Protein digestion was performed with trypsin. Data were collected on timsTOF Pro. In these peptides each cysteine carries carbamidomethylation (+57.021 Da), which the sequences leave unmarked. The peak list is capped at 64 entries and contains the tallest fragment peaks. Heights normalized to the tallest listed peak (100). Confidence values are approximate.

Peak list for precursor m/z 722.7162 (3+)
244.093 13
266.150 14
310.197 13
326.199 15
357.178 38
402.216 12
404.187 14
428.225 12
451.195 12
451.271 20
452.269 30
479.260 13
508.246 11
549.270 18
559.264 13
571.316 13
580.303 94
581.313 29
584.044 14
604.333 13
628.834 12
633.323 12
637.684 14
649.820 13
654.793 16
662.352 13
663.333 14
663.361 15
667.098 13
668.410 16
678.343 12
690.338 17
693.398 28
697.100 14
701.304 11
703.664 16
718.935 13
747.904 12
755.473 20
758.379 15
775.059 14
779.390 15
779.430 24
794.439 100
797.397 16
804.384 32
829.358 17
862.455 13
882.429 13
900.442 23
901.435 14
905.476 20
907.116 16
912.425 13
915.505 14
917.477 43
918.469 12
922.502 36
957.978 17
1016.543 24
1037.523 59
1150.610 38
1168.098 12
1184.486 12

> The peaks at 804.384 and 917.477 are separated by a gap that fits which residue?
The distance between the peaks is 113.093, which fits the residue mass of leucine or isoleucine (L/I), 113.084.

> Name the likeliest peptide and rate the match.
{"GYDQLLNLVLDQTIEYLR": 0.99}

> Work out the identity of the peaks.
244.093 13 int. DQ
266.150 14 unknown
310.197 13 unknown
326.199 15 unknown
357.178 38 int. DQL
402.216 12 unknown
404.187 14 unknown
428.225 12 unknown
451.195 12 unknown
451.271 20 y3
452.269 30 unknown
479.260 13 unknown
508.246 11 unknown
549.270 18 unknown
559.264 13 unknown
571.316 13 unknown
580.303 94 y4
581.313 29 unknown
584.044 14 unknown
604.333 13 unknown
628.834 12 unknown
633.323 12 unknown
637.684 14 unknown
649.820 13 unknown
654.793 16 unknown
662.352 13 a6
663.333 14 unknown
663.361 15 unknown
667.098 13 unknown
668.410 16 unknown
678.343 12 unknown
690.338 17 b6
693.398 28 y5
697.100 14 unknown
701.304 11 unknown
703.664 16 unknown
718.935 13 unknown
747.904 12 unknown
755.473 20 unknown
758.379 15 unknown
775.059 14 unknown
779.390 15 unknown
779.430 24 unknown
794.439 100 y6
797.397 16 unknown
804.384 32 b7
829.358 17 unknown
862.455 13 unknown
882.429 13 unknown
900.442 23 b8-NH3
901.435 14 unknown
905.476 20 y7-NH3
907.116 16 unknown
912.425 13 unknown
915.505 14 unknown
917.477 43 b8
918.469 12 unknown
922.502 36 y7
957.978 17 unknown
1016.543 24 b9
1037.523 59 y8
1150.610 38 y9
1168.098 12 unknown
1184.486 12 unknown

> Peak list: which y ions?
y3, y4, y5, y6, y7, y8 and y9.

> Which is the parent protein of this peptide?
U6 snRNA-associated Sm-like protein LSm7 (EDS130_LOCUS9306, A0A816HMB7, Adineta ricciae), residues 39 to 56 (other genes whose proteins hold it: 2).

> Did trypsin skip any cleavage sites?
It has none.